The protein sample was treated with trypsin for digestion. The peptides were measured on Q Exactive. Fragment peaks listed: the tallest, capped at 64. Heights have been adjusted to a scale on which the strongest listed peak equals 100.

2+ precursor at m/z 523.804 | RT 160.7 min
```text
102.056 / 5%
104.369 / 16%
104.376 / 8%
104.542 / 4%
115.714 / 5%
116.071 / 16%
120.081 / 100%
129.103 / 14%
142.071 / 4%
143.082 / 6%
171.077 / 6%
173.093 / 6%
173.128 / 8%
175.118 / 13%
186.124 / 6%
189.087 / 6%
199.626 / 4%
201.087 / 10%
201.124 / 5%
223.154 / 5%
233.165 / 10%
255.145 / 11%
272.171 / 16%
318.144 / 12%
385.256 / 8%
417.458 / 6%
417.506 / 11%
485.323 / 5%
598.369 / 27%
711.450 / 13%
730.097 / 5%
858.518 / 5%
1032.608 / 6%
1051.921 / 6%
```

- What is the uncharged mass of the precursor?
  1045.593 Da = 2 × (m/z − 1.00728).

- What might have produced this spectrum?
  STFLNVIPR (prob. 0.99)

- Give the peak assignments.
  120.081 F immonium; 171.077 b2-H2O; 175.118 y1; 189.087 b2; 255.145 y2-NH3; 272.171 y2; 318.144 b3-H2O; 385.256 y3; 598.369 y5; 711.450 y6; 858.518 y7